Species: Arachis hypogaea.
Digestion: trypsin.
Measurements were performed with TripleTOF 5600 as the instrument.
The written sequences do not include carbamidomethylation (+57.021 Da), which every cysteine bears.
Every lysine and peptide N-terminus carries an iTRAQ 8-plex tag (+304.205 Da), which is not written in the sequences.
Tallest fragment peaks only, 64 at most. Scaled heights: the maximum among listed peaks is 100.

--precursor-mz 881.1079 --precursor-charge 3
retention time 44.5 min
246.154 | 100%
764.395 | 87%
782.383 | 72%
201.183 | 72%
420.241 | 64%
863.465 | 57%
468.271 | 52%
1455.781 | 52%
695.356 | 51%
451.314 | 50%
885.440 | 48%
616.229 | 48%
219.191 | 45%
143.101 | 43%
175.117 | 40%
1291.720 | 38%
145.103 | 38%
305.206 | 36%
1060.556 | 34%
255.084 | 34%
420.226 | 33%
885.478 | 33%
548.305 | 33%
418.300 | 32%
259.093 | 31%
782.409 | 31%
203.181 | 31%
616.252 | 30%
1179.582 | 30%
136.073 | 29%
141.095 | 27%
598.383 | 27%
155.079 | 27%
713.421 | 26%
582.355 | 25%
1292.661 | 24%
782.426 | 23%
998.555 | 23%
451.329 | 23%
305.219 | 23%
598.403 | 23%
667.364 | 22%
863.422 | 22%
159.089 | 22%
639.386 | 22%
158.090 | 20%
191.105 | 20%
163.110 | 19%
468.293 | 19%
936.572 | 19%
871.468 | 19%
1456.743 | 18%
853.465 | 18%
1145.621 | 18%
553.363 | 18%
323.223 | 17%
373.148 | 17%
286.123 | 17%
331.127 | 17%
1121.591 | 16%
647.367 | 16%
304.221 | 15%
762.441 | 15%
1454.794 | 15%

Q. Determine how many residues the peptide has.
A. The peptide is 18 residues long.

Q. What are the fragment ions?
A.
internal PGM	286.123
internal SQD	331.127
b1	420.241
y1	451.314
b2	548.305
y2	598.383
a3	667.364
b3	695.356
y3	713.421
b4-H2O	764.395
b4	782.409
b5-H2O	863.465
y5	885.478
y6	998.555
y7	1145.621

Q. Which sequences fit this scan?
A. DQFSVPGMSQDFLGDDFK
Reliability: 0.99